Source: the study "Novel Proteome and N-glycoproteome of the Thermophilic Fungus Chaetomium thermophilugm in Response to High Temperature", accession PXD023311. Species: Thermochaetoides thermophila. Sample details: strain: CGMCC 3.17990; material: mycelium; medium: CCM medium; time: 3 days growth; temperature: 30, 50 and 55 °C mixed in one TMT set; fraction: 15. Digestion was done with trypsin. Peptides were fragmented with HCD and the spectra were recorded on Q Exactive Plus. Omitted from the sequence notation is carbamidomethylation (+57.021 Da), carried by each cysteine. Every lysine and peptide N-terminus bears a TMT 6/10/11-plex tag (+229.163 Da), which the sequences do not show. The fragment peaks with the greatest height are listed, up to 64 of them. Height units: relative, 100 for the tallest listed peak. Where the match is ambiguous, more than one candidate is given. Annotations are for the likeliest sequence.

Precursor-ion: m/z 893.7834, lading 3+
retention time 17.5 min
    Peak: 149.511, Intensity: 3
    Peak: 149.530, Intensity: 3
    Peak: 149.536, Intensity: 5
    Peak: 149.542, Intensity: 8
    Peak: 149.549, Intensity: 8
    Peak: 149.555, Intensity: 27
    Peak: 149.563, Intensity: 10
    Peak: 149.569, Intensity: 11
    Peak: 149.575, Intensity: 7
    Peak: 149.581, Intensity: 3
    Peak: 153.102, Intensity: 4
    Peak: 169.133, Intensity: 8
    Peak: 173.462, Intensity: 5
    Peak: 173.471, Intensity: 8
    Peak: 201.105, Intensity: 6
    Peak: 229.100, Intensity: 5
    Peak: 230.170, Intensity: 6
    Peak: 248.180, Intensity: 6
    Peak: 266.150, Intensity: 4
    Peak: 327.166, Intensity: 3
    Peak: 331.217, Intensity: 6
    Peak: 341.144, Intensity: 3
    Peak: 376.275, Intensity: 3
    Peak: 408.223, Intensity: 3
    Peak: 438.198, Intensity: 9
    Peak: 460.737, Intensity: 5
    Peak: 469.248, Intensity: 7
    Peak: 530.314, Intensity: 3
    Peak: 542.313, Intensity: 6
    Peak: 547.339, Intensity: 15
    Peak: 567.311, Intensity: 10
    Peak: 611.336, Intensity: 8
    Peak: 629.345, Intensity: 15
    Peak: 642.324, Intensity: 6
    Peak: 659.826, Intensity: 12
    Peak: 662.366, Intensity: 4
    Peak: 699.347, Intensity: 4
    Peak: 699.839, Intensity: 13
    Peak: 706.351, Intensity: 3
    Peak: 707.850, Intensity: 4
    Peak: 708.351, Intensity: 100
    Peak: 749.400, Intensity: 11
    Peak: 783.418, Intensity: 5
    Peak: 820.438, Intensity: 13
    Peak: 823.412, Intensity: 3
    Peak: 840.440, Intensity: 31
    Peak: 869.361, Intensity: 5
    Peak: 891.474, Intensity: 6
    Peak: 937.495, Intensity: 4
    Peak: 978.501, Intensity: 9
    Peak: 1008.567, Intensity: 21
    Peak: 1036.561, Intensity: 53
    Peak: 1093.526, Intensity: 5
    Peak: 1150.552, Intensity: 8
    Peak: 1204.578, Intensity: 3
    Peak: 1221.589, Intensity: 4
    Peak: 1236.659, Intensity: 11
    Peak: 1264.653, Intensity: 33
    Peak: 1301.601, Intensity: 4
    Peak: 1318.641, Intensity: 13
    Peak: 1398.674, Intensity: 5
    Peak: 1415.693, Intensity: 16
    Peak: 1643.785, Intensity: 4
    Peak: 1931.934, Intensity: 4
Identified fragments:
- y3+, 547.339
- y4+, 662.366
- y5+, 749.400
- y6+, 820.438
- y7+, 891.474
- y8+, 978.501
- y9+, 1093.526
- y10+, 1150.552
- y11+, 1221.589
- y12+, 1318.641
- y12++, 659.826
- y13+, 1415.693
- y13++, 708.351
- y15+, 1643.785
- b1+, 331.217
- b3+, 542.313
- b4+, 629.345
- b6+, 783.418
- b7+, 840.440
- b8+, 937.495
- b9+, 1036.561
- b11+, 1264.653
- y3-NH3+, 530.314
- y13-NH3+, 1398.674
- y13-H2O++, 699.347
- y13-NH3++, 699.839
- b4-H2O+, 611.336
- b7-NH3+, 823.412
- a9+, 1008.567
- a11+, 1236.659
- PM-CO internal, 201.105
- PM internal, 229.100
- PPA internal, 266.150
- PAGD internal, 341.144
- PGGPV internal, 408.223
- PPAGD internal, 438.198
- tag ion, 230.170
What it could be:
1. TPNSPGGPVPMPPAGDSAASDGKN (prob. 0.99)
Mods: only the fixed ones
Chemical formula: C108[13C]8H185N29[15N]2O39S
Precursor mass error: -3.4 ppm
Share of listed intensity explained: 74%
Bonds covered: 18 of 23
Source protein: Methionine aminopeptidase (CTHT_0017810, G0S2M9)
Protein positions: 329-352
Observed mass: 2678.328 Da